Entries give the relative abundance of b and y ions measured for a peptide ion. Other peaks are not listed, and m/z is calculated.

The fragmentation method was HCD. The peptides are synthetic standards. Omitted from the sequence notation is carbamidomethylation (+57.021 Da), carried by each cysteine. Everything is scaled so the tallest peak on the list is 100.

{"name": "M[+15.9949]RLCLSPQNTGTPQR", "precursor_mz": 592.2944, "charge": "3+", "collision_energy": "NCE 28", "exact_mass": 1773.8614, "mz": [175.119, 200.619, 289.133, 303.178, 345.675, 389.191, 400.230, 417.228, 437.717, 451.228, 499.754, 501.278, 501.747, 543.270, 558.299, 558.768, 577.258, 609.292, 659.347, 679.828, 690.343, 773.390, 777.375, 901.449, 998.501, 1002.486, 1085.533, 1116.529], "intensity": [5, 4, 7, 1, 5, 22, 21, 2, 4, 1, 59, 9, 3, 6, 47, 5, 15, 9, 26, 2, 25, 52, 100, 9, 19, 11, 2, 2], "assignment": ["y1", "y3^2+", "b4^2+", "y2", "b5^2+", "b6^2+", "y3", "b3", "b7^2+", "y8^2+", "y9^2+", "y4", "b8^2+", "y10^2+", "y5", "b9^2+", "b4", "b10^2+", "y6", "y12^2+", "b5", "y7", "b6", "y8", "y9", "b8", "y10", "b9"]}

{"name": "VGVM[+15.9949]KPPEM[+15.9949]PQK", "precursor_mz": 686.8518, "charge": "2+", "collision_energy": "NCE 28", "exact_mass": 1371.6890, "mz": [147.113, 157.097, 256.166, 372.224, 403.201, 501.243, 519.260, 531.296, 559.273, 608.807, 613.799, 628.349, 637.318, 745.355, 842.408, 854.444, 970.503, 1001.479, 1117.538, 1226.591], "intensity": [2, 2, 12, 20, 36, 2, 6, 24, 15, 8, 4, 1, 12, 7, 100, 6, 12, 9, 4, 2], "assignment": ["y1", "b2", "b3", "y3", "b4", "b9^2+", "y4", "b5", "y9^2+", "y10^2+", "b11^2+", "b6", "y11^2+", "y6", "y7", "b8", "y8", "b9", "y9", "b11"]}

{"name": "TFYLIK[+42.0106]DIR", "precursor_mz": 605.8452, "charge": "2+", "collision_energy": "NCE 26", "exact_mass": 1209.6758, "mz": [175.119, 249.123, 288.203, 343.713, 400.255, 403.230, 412.187, 481.787, 525.271, 555.321, 573.336, 638.355, 686.420, 799.504, 808.460, 923.487, 962.567, 1109.635], "intensity": [5, 52, 18, 3, 4, 11, 34, 22, 11, 3, 35, 3, 55, 54, 1, 2, 100, 2], "assignment": ["y1", "b2", "y2", "y5^2+", "y6^2+", "y3", "b3", "y7^2+", "b4", "y8^2+", "y4", "b5", "y5", "y6", "b6", "b7", "y7", "y8"]}

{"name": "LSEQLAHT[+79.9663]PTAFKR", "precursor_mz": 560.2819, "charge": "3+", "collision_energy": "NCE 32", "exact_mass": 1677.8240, "mz": [175.119, 201.123, 303.214, 330.166, 360.214, 450.282, 458.225, 519.250, 521.319, 554.769, 611.311, 622.367, 675.340, 719.420, 739.861, 783.377, 900.434, 1037.493, 1108.530, 1221.614], "intensity": [33, 38, 7, 4, 15, 13, 13, 19, 17, 29, 22, 10, 7, 95, 30, 100, 6, 9, 8, 5], "assignment": ["y1", "b2", "y2", "b3", "y6^2+", "y3", "b4", "y8^2+", "y4", "y9^2+", "y10^2+", "y5", "y11^2+", "y6", "y12^2+", "y13^2+", "y7", "y8", "y9", "y10"]}

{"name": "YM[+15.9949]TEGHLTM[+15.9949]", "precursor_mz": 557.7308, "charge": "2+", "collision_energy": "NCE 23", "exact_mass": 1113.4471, "mz": [166.053, 267.101, 311.106, 380.185, 475.208, 476.199, 517.244, 574.265, 703.308, 804.356, 848.361, 949.408, 951.391], "intensity": [60, 19, 46, 4, 6, 9, 12, 8, 9, 100, 11, 24, 12], "assignment": ["y1", "y2", "b2", "y3", "b8^2+", "y8^2+", "y4", "y5", "y6", "y7", "b7", "b8", "y8"]}

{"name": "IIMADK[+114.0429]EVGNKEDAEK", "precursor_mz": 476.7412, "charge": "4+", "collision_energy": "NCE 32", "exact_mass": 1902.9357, "mz": [147.113, 227.175, 276.155, 347.193, 358.216, 360.182, 417.204, 445.714, 454.228, 462.219, 492.571, 495.249, 516.250, 559.770, 559.930, 591.262, 680.839, 719.357, 738.352, 773.871, 833.400, 839.391, 890.421, 989.490, 1118.532], "intensity": [36, 38, 8, 26, 3, 5, 5, 27, 2, 16, 2, 33, 9, 13, 23, 27, 27, 15, 52, 100, 7, 28, 44, 23, 16], "assignment": ["y1", "b2", "y2", "y3", "b3", "y6^2+", "y7^2+", "y8^2+", "y11^3+", "y4", "y12^3+", "y9^2+", "y13^3+", "y10^2+", "y14^3+", "y5", "y11^2+", "y6", "y12^2+", "y13^2+", "y7", "y14^2+", "y8", "y9", "y10"]}

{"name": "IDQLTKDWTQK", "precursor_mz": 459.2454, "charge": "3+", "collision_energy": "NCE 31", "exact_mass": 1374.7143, "mz": [147.113, 229.118, 275.171, 339.166, 357.177, 376.219, 403.214, 453.738, 510.280, 551.282, 562.298, 574.309, 631.822, 677.325, 805.420, 906.468, 1019.552], "intensity": [48, 26, 23, 2, 27, 27, 12, 23, 24, 8, 41, 17, 100, 49, 33, 70, 34], "assignment": ["y1", "b2", "y2", "y5^2+", "b3", "y3", "y6^2+", "y7^2+", "y8^2+", "b9^2+", "y4", "y9^2+", "y10^2+", "y5", "y6", "y7", "y8"]}

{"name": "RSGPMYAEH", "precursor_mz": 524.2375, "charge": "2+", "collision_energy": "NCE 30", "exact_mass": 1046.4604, "mz": [156.077, 285.119, 346.663, 356.156, 382.181, 519.220, 529.255, 692.318, 763.356, 892.398], "intensity": [100, 10, 2, 9, 5, 5, 11, 16, 24, 88], "assignment": ["y1", "y2", "b6^2+", "y3", "b7^2+", "y4", "b5", "b6", "b7", "b8"]}

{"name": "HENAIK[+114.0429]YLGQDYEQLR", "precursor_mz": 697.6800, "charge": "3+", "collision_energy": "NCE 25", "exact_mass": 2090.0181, "mz": [175.119, 267.109, 288.203, 381.152, 404.209, 416.262, 452.189, 476.230, 485.741, 504.741, 542.283, 545.304, 561.283, 565.273, 570.793, 634.823, 642.815, 692.336, 708.367, 763.884, 773.868, 807.411, 820.426, 823.394, 838.389, 855.944, 902.418, 912.966, 951.453, 958.961, 970.474, 977.487, 1008.474, 1083.558, 1121.559, 1140.580, 1284.622], "intensity": [6, 13, 4, 3, 8, 6, 12, 4, 10, 3, 21, 11, 7, 53, 6, 5, 5, 25, 20, 11, 2, 19, 2, 31, 2, 3, 2, 8, 19, 2, 14, 4, 100, 5, 23, 3, 14], "assignment": ["y1", "b2", "y2", "b3", "b6^2+", "y3", "b4", "y7^2+", "b7^2+", "y8^2+", "b8^2+", "y4", "y9^2+", "b5", "b9^2+", "b10^2+", "y10^2+", "b11^2+", "y5", "y11^2+", "b12^2+", "b6", "y12^2+", "y6", "b13^2+", "y13^2+", "b14^2+", "y14^2+", "y7", "b15^2+", "b7", "y15^2+", "y8", "b8", "y9", "b9", "y10"]}

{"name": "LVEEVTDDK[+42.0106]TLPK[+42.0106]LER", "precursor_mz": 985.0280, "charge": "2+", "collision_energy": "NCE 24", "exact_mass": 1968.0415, "mz": [175.119, 213.160, 304.162, 342.202, 417.246, 471.245, 570.313, 587.351, 671.361, 684.404, 700.375, 749.909, 786.388, 797.488, 814.430, 878.952, 898.536, 901.415, 928.486, 1068.641, 1071.521, 1172.568, 1183.668, 1285.652, 1298.695, 1399.743, 1498.811, 1627.854, 1756.896], "intensity": [4, 7, 8, 5, 8, 21, 13, 2, 5, 100, 3, 2, 4, 21, 2, 6, 25, 5, 1, 11, 7, 6, 12, 9, 22, 48, 10, 3, 3], "assignment": ["y1", "b2", "y2", "b3", "y3", "b4", "b5", "y4", "b6", "y5", "y11^2+", "y12^2+", "b7", "y6", "y13^2+", "y14^2+", "y7", "b8", "y15^2+", "y8", "b9", "b10", "y9", "b11", "y10", "y11", "y12", "y13", "y14"]}

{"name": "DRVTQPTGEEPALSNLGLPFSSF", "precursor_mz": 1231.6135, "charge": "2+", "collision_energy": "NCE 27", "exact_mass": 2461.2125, "mz": [166.086, 340.150, 371.204, 472.251, 487.219, 584.271, 600.310, 697.363, 754.377, 798.410, 854.929, 855.432, 867.461, 883.439, 939.981, 981.504, 984.474, 988.508, 1062.042, 1068.536, 1105.558, 1113.517, 1181.620, 1281.607, 1349.710, 1394.691, 1481.723, 1595.766], "intensity": [1, 3, 2, 3, 1, 100, 18, 6, 5, 4, 5, 3, 3, 12, 7, 2, 7, 2, 2, 3, 2, 19, 1, 4, 4, 4, 1, 1], "assignment": ["y1", "y3", "b3", "b4", "y4", "y5", "b5", "b6", "y7", "b7", "b16^2+", "b8", "y8", "b17^2+", "b18^2+", "y9", "b9", "b19^2+", "b20^2+", "y10", "b21^2+", "b10", "y11", "b12", "y13", "b13", "b14", "b15"]}

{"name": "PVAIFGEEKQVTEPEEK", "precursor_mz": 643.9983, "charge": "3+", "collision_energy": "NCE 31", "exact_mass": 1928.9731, "mz": [147.113, 197.128, 203.103, 268.166, 276.155, 381.250, 405.198, 480.238, 502.251, 528.318, 544.285, 550.293, 608.806, 631.293, 650.351, 673.328, 701.838, 714.382, 714.872, 732.341, 775.373, 827.920, 831.409, 831.915, 843.425, 867.433, 892.441, 916.967, 959.468, 971.520, 1087.563, 1099.578, 1198.647, 1216.606, 1402.670, 1549.738], "intensity": [17, 65, 2, 69, 27, 19, 3, 3, 77, 6, 8, 4, 6, 9, 1, 2, 22, 5, 2, 30, 59, 2, 25, 23, 6, 100, 1, 23, 20, 4, 6, 2, 1, 5, 4, 4], "assignment": ["y1", "b2", "y3^2+", "b3", "y2", "b4", "y3", "y8^2+", "y4", "b5", "y9^2+", "b10^2+", "y10^2+", "y5", "b12^2+", "y11^2+", "y12^2+", "b7", "b13^2+", "y6", "y13^2+", "b15^2+", "y7", "y14^2+", "b8", "y15^2+", "b16^2+", "y16^2+", "y8", "b9", "y9", "b10", "b11", "y10", "y12", "y13"]}

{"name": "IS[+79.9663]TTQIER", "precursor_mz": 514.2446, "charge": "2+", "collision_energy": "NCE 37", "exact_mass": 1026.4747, "mz": [175.119, 281.090, 304.162, 323.680, 417.246, 545.304, 646.352, 747.400, 914.398], "intensity": [100, 9, 32, 5, 57, 54, 70, 57, 8], "assignment": ["y1", "b2", "y2", "y5^2+", "y3", "y4", "y5", "y6", "y7"]}